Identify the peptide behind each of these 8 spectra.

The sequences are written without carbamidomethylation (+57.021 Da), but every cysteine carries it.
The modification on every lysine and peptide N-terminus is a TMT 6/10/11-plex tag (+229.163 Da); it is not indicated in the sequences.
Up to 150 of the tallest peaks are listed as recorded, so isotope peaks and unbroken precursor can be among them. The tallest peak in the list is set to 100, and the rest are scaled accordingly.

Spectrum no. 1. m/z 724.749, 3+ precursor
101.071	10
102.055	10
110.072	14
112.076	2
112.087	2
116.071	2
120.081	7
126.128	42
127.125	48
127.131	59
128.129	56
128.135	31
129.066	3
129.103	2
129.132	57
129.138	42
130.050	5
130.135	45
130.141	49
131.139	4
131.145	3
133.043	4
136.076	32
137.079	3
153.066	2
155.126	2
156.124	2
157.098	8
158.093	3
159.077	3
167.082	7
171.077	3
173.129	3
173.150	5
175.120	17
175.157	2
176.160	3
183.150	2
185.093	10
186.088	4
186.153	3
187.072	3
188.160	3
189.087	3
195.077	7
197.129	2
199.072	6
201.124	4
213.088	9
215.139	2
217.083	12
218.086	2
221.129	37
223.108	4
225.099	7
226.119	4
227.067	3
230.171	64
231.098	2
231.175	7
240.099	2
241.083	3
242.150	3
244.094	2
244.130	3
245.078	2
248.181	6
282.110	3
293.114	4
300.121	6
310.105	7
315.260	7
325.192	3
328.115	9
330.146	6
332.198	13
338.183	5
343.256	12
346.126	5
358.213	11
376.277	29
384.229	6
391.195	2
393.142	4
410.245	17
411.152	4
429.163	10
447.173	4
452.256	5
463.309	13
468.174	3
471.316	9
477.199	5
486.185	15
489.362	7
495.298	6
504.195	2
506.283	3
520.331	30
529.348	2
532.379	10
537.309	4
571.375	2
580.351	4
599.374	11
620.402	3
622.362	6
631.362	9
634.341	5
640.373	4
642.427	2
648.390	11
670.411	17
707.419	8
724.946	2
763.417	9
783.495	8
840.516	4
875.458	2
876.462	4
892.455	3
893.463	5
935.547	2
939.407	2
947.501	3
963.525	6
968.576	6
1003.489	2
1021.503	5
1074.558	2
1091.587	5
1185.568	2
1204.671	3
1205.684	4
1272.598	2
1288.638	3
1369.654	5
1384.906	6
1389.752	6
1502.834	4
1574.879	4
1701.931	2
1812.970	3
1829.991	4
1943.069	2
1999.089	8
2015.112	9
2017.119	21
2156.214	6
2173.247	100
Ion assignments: 101.071 imm(Q), 102.055 imm(E), 112.087 imm(R-NH3), 126.128 reporter ion, 127.125 reporter ion, 127.131 reporter ion, 128.129 reporter ion, 128.135 reporter ion, 129.132 reporter ion, 129.138 reporter ion, 130.135 reporter ion, 130.141 reporter ion, 131.139 reporter ion, 131.145 reporter ion, 133.043 imm(C(cam)), 158.093 y1-NH3, 175.120 y1, 230.171 whole tag, 231.175 whole tag M+1, 315.260 a1, 343.256 b1, 471.316 b2, 532.379 y2, 571.375 a3, 599.374 b3, 670.411 b4, 783.495 b5, 840.516 b6, 875.458 y5-NH3, 963.525 y6, 968.576 b7, 1074.558 y7-NH3, 1091.587 y7, 1204.671 y8, 1205.684 y8 M+1, 1389.752 y10, 1502.834 y11, 1701.931 y13, 1812.970 y14-NH3, 1829.991 y14
Putative peptide: LQQALGQLQAACEKR - fairly high, 90%
Formula: C87[13C]8H164N26[15N]2O27S
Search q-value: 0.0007
Precursor neutral mass: 2171.225 Da
Order not fixed by the main ion series: A10-E13

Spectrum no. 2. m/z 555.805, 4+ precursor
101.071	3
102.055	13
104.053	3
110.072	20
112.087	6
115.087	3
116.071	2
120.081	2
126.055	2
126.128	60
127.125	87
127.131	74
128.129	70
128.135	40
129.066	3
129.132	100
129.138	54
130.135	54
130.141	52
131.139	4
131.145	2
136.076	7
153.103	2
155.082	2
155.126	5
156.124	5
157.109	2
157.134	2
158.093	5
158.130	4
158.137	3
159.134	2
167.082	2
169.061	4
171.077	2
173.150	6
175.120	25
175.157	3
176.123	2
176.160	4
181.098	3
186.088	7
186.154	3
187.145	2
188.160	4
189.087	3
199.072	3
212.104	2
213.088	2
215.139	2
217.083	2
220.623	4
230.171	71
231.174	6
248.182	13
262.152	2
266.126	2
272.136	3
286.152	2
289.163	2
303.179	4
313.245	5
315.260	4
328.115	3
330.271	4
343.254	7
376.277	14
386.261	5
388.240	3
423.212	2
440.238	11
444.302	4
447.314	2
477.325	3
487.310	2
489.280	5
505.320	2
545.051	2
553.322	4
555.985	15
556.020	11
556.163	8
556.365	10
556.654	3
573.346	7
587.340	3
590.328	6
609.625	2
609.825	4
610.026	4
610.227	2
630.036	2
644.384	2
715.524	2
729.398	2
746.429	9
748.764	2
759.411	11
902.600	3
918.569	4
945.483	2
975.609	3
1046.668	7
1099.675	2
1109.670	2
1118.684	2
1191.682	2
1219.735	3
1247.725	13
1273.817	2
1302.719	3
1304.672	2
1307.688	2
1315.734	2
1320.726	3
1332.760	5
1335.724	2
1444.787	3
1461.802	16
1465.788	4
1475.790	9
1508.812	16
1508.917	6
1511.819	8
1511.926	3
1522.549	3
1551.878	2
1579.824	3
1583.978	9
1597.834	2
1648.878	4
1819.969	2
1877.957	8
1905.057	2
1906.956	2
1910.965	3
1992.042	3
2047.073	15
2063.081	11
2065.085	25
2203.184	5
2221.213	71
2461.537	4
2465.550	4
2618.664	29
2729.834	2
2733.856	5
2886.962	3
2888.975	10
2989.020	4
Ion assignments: 102.055 imm(E), 112.087 imm(R-NH3), 126.128 reporter ion, 127.125 reporter ion, 127.131 reporter ion, 128.129 reporter ion, 128.135 reporter ion, 129.132 reporter ion, 129.138 reporter ion, 130.135 reporter ion, 130.141 reporter ion, 131.139 reporter ion, 131.145 reporter ion, 157.109 y1-H2O, 158.093 y1-NH3, 175.120 y1, 176.123 y1 M+1, 230.171 whole tag, 231.174 whole tag M+1, 272.136 y2-NH3, 289.163 y2, 315.260 a1, 343.254 b1, 444.302 b2, 489.280 y4, 573.346 b3, 590.328 y5, 644.384 b4, 729.398 y6-NH3, 746.429 y6, 759.411 b5, 1315.734 y9-NH3, 1332.760 y9, 1444.787 y10-NH3, 1461.802 y10, 1877.957 y14
Putative peptide: ITEADEKNDRTSLNR - high, 99%
Formula: C86[13C]8H160N26[15N]2O33
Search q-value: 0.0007
Precursor neutral mass: 2219.191 Da
Order not fixed by the main ion series: K7-D9, S12-L13

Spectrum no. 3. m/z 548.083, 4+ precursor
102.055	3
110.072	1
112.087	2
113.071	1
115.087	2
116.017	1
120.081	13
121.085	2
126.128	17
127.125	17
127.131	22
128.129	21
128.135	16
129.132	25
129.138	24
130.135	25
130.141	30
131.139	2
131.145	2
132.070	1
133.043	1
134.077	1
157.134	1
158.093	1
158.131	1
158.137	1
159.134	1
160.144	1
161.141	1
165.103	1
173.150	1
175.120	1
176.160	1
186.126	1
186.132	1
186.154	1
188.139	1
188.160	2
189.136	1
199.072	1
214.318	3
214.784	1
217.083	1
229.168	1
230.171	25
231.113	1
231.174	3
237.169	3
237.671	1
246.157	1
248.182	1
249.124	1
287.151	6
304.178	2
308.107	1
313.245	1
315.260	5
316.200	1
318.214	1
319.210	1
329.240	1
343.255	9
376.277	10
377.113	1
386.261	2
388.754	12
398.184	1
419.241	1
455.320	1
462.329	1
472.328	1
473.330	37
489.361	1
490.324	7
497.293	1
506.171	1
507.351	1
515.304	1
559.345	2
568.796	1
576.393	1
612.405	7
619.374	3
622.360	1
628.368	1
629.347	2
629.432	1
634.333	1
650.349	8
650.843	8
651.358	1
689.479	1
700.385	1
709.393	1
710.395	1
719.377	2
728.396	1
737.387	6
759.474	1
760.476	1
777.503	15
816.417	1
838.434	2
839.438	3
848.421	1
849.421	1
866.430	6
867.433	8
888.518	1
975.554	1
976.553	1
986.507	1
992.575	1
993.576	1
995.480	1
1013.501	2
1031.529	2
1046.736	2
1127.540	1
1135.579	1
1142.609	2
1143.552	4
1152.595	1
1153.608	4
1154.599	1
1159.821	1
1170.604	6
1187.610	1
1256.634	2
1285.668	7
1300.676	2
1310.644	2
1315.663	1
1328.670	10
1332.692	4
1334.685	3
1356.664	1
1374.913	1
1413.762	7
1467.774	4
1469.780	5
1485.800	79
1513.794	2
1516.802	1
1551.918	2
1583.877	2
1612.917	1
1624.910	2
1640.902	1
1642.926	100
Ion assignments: 102.055 imm(E), 126.128 reporter ion, 127.125 reporter ion, 127.131 reporter ion, 128.129 reporter ion, 128.135 reporter ion, 129.132 reporter ion, 129.138 reporter ion, 130.135 reporter ion, 130.141 reporter ion, 131.139 reporter ion, 131.145 reporter ion, 230.171 whole tag, 231.174 whole tag M+1, 329.240 b1, 376.277 y1, 386.261 b2, 489.361 y2, 497.293 b3-H2O, 515.304 b3, 576.393 y3, 629.347 b4, 689.479 y4, 700.385 b5, 1046.736 y5, 1159.821 y6, 1374.913 y8
Putative peptide: VGENADSQIKLSIK - fairly high, 90%
Formula: C88[13C]12H172N21[15N]3O29
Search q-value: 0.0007
Precursor neutral mass: 2188.303 Da
Order not fixed by the main ion series: S7-Q8

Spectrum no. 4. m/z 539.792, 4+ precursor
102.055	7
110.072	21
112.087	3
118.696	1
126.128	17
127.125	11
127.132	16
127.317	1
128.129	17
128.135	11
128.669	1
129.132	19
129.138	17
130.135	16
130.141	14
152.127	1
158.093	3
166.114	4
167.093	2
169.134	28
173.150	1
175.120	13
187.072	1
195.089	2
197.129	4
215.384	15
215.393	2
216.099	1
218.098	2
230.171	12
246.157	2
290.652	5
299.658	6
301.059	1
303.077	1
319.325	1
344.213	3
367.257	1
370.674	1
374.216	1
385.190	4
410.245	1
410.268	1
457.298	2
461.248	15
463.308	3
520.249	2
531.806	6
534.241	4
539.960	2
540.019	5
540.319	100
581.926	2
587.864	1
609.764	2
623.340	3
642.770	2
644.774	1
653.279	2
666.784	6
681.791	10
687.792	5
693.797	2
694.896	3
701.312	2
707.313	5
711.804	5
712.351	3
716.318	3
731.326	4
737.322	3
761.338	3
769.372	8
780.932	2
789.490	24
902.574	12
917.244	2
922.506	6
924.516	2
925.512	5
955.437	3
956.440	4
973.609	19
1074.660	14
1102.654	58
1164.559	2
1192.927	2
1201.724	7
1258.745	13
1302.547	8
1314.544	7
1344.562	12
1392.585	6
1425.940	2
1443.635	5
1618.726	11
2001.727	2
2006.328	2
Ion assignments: 102.055 imm(E), 110.072 imm(H), 112.087 imm(R-NH3), 126.128 reporter ion, 127.125 reporter ion, 127.132 reporter ion, 128.129 reporter ion, 128.135 reporter ion, 129.132 reporter ion, 129.138 reporter ion, 130.135 reporter ion, 130.141 reporter ion, 158.093 y1-NH3, 167.093 int GH-CO, 175.120 y1, 187.072 int GE, 195.089 int GH, 216.099 int SQ, 230.171 whole tag, 246.157 y2, 290.652 y5-H2O++, 299.658 y5++, 374.216 y3, 385.190 y8++, 461.248 y4, 712.351 y7, 769.372 y8, 789.490 b3, 902.574 b4, 955.437 y10, 956.440 y10 M+1, 973.609 b5, 1074.660 a6, 1102.654 b6, 1201.724 b7, 1258.745 b8
Putative peptide: SKDLAEVGEGGGHSQAR - high, 99%
Formula: C84[13C]8H152N26[15N]2O31
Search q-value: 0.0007
Precursor neutral mass: 2155.139 Da
Order not fixed by the main ion series: S1-D3

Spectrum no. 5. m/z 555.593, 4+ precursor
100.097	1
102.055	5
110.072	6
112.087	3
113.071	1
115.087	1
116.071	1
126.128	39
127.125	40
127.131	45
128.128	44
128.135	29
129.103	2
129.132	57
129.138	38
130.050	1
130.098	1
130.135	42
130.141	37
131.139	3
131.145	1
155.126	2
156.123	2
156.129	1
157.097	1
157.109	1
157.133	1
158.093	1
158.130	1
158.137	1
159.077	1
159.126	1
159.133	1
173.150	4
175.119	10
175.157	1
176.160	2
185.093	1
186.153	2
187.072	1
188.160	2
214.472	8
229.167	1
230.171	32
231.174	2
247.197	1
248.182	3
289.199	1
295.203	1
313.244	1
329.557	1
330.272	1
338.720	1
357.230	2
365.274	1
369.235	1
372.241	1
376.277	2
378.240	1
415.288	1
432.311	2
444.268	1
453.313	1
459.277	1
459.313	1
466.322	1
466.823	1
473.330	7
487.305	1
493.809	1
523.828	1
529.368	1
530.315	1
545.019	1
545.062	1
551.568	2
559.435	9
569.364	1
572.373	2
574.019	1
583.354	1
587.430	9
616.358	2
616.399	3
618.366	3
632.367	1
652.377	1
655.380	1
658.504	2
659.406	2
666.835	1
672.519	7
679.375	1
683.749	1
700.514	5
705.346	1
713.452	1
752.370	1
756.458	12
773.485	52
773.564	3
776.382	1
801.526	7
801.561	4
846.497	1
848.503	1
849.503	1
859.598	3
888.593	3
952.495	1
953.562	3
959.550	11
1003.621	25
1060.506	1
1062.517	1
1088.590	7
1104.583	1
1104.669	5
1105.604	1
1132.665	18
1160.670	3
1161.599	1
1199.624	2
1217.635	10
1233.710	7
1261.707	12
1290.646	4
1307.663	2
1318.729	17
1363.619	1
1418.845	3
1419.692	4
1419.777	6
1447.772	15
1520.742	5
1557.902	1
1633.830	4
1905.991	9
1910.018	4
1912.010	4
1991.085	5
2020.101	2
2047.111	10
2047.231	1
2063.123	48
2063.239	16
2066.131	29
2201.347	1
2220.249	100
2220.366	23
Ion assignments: 126.128 reporter ion, 127.125 reporter ion, 127.131 reporter ion, 128.128 reporter ion, 128.135 reporter ion, 129.132 reporter ion, 129.138 reporter ion, 130.135 reporter ion, 130.141 reporter ion, 131.139 reporter ion, 131.145 reporter ion, 230.171 whole tag, 231.174 whole tag M+1, 376.277 y1, 459.313 y4++, 473.330 y2, 559.435 a1, 587.430 b1, 616.358 b9++, 658.504 a2, 801.526 b3, 1160.670 b8, 1418.845 y11
Putative peptide: KVDGGGTSAASKPK - fairly high, 90%
Formula: C86[13C]16H175N21[15N]4O28
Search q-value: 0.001
Precursor neutral mass: 2218.343 Da
Order not fixed by the main ion series: V2-D3, G4-S8, S11-K12

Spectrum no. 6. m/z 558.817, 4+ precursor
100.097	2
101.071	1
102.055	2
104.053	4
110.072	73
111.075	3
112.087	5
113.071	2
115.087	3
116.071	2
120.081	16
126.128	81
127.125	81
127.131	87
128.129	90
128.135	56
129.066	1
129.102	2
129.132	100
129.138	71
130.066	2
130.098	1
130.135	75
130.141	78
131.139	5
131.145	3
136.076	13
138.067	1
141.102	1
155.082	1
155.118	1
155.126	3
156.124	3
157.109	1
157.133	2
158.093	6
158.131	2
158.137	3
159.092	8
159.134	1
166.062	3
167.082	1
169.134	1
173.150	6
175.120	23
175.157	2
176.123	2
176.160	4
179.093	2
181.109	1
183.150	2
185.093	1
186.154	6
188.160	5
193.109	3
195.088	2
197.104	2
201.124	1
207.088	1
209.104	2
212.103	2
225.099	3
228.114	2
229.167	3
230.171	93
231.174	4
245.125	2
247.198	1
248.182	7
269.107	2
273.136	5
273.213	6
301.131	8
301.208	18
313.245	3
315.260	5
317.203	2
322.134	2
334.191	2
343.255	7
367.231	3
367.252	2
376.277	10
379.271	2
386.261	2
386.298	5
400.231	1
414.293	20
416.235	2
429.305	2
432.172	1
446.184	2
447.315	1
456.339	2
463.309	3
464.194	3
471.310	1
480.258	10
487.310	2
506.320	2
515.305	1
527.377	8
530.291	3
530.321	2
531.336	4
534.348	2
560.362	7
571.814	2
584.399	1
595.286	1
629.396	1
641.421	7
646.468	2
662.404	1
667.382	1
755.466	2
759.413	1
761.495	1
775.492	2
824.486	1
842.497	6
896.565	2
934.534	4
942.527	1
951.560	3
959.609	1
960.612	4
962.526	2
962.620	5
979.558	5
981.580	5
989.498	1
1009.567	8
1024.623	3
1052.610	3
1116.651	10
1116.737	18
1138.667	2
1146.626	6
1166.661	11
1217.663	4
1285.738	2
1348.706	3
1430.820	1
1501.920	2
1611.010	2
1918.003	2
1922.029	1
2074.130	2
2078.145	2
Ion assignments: 112.087 imm(R-NH3), 120.081 imm(F), 126.128 reporter ion, 127.125 reporter ion, 127.131 reporter ion, 128.129 reporter ion, 128.135 reporter ion, 129.132 reporter ion, 129.138 reporter ion, 130.135 reporter ion, 130.141 reporter ion, 131.139 reporter ion, 131.145 reporter ion, 136.076 imm(Y), 157.109 y1-H2O, 158.093 y1-NH3, 159.092 imm(W), 175.120 y1, 176.123 y1 M+1, 230.171 whole tag, 231.174 whole tag M+1, 317.203 b1, 629.396 y3-NH3, 646.468 a2, 761.495 b3, 981.580 b5, 1024.623 a6, 1052.610 b6, 1138.667 a7, 1166.661 b7
Putative peptide: SKSYGANFSWNKR - fairly high, 90%
Formula: C93[13C]12H161N24[15N]3O26
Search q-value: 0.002
Precursor neutral mass: 2231.239 Da
Order not fixed by the main ion series: K2-S3, Y4-G5, F8-K12

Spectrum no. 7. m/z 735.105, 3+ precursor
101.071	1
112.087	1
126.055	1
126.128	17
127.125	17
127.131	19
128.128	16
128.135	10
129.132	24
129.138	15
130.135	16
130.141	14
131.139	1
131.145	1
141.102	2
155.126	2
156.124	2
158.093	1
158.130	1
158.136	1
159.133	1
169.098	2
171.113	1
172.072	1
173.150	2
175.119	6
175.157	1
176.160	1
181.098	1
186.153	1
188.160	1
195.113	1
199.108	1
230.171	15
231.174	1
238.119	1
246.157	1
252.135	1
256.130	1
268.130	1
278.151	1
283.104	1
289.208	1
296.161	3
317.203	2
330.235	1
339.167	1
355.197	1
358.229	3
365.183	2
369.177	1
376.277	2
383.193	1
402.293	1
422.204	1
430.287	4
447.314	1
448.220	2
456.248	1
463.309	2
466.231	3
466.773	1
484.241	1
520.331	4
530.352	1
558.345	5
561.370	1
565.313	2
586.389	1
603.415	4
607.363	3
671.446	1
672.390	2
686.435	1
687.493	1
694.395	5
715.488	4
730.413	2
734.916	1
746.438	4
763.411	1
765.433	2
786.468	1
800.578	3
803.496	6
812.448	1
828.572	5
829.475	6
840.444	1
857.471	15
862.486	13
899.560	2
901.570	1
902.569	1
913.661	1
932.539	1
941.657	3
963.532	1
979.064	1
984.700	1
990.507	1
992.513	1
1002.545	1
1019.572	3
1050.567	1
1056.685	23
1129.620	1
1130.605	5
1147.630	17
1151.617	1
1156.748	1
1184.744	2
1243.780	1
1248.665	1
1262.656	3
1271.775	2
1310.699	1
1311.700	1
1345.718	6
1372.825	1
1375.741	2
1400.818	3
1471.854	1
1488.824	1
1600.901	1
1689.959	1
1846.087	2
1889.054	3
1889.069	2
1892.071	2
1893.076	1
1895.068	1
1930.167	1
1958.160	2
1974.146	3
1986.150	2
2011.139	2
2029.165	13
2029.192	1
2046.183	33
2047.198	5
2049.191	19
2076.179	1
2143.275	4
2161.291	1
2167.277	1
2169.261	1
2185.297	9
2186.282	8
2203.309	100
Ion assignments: 101.071 imm(Q), 112.087 imm(R-NH3), 126.128 reporter ion, 127.125 reporter ion, 127.131 reporter ion, 128.128 reporter ion, 128.135 reporter ion, 129.132 reporter ion, 129.138 reporter ion, 130.135 reporter ion, 130.141 reporter ion, 131.139 reporter ion, 131.145 reporter ion, 158.093 y1-NH3, 175.119 y1, 230.171 whole tag, 231.174 whole tag M+1, 246.157 y2, 330.235 a1, 358.229 b1, 466.773 y6++, 520.331 b5-NH3++, 558.345 int AEK, 565.313 y8-H2O++, 586.389 y3-NH3, 603.415 y3, 687.493 a2, 715.488 b2, 786.468 y5-NH3, 800.578 a3, 803.496 y5, 828.572 b3, 913.661 a4, 932.539 y6, 941.657 b4, 1002.545 y7-NH3, 1019.572 y7, 1056.685 b5, 1129.620 y8-H2O, 1130.605 y8-NH3, 1147.630 y8, 1156.748 a6, 1184.744 b6, 1243.780 a7, 1262.656 y9, 1271.775 b7, 1372.825 a8, 1375.741 y10, 1400.818 b8, 1471.854 b9, 1488.824 y11, 1600.901 b10, 1846.087 y12, 1930.167 a11, 1958.160 b11, 2029.192 b12, 2203.309 precursor
Putative peptide: QKILDQSEAEKAR - high, 99%
Formula: C87[13C]12H170N23[15N]3O29
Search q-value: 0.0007
Precursor neutral mass: 2202.293 Da
Order not fixed by the main ion series: none

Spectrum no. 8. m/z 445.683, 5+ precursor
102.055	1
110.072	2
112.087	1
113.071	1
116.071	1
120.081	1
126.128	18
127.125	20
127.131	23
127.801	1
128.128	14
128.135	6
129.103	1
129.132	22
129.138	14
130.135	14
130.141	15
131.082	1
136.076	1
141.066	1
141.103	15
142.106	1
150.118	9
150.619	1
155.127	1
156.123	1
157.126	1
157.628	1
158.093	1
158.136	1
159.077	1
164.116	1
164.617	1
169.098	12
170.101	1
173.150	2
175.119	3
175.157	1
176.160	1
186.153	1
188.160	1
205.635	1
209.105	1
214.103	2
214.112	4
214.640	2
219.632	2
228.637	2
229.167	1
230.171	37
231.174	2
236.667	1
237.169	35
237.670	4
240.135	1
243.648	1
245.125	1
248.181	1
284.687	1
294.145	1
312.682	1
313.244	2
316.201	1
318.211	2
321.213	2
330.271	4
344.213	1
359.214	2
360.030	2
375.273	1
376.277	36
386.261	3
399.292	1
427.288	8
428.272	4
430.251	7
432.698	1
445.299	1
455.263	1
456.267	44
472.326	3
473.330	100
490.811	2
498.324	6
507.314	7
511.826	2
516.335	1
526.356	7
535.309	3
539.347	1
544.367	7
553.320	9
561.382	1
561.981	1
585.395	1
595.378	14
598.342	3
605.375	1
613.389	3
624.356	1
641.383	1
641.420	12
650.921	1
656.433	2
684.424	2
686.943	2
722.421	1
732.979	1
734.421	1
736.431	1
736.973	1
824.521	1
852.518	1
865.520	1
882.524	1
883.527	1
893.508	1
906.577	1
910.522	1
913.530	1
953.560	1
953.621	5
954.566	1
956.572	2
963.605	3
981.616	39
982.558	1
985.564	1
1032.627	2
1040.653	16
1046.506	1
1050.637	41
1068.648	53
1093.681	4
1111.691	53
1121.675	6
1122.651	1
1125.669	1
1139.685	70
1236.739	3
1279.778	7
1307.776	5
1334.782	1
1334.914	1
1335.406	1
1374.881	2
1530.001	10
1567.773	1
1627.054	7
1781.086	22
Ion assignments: 102.055 imm(E), 126.128 reporter ion, 127.125 reporter ion, 127.131 reporter ion, 128.128 reporter ion, 128.135 reporter ion, 129.132 reporter ion, 129.138 reporter ion, 130.135 reporter ion, 130.141 reporter ion, 230.171 whole tag, 231.174 whole tag M+1, 359.214 b1, 376.277 y1, 430.251 b2, 598.342 b4, 1530.001 y8, 1627.054 y9
Putative peptide: EAPAPPKAEAKAK - fairly high, 90%
Formula: C90[13C]16H178N20[15N]4O26
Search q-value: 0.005
Precursor neutral mass: 2223.379 Da
Order not fixed by the main ion series: P3-A4, P6-A12

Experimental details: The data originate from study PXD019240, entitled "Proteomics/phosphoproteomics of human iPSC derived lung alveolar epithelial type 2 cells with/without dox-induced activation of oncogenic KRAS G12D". The sample material stems from Homo sapiens. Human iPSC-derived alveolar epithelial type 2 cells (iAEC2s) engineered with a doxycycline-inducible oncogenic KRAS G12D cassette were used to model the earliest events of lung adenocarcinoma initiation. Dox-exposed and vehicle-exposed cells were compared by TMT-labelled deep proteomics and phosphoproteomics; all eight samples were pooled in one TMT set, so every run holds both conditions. The digesting enzyme was trypsin. The instrument was Q Exactive HF-X. Fragment peaks have been charge-reduced to 1+ wherever their charge could be determined.